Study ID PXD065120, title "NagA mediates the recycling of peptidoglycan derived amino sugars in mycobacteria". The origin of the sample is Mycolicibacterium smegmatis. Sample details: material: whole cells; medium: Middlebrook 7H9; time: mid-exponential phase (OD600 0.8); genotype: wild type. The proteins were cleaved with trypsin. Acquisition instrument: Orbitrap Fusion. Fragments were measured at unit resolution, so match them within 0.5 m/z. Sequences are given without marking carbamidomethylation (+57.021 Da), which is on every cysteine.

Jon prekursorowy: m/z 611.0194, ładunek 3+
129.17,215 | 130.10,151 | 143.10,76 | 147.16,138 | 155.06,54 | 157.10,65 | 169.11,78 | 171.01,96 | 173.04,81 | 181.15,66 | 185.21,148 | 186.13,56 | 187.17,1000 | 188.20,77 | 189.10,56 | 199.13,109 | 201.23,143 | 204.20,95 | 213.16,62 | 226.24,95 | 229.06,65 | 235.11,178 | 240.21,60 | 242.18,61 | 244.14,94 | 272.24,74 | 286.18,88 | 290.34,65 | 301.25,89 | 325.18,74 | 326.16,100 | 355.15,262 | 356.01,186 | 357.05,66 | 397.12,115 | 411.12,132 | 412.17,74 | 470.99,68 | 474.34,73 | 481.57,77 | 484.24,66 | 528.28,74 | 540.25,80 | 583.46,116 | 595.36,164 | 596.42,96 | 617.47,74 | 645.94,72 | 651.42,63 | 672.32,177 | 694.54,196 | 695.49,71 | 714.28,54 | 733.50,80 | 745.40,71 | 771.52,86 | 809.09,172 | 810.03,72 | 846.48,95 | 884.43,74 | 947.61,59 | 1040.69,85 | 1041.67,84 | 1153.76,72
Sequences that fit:
1. TLGATPHLGVLVSGPAGVGK (confidence 0.99)
Formula: C82H139N23O24
Share of listed intensity explained: 41%
Backbone bonds with an ion: 12 of 19
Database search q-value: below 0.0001
From protein: Cell division control protein Cdc48 (MSMEG_0858, A0QQS4)
Residues: 257-276
Taxon: Mycolicibacterium smegmatis
Measured neutral mass: 1830.036 Da
Order taken from the database: T1-L2, A4-T5, G9-V10, S13-G14, P15-V18
Explained peaks:
a2: 187.17
y1-18: 129.17
y15^2: 694.54
y8: 672.32
y18^2: 809.09
y1: 147.16
y2: 204.20
a3: 244.14
y3-17: 286.18
y9: 771.52
y12: 1040.69
b3: 272.24
b4-18: 325.18
y10: 884.43
y6: 528.28
b10^2: 474.34
y13: 1153.76
y14^2: 645.94
b10: 947.61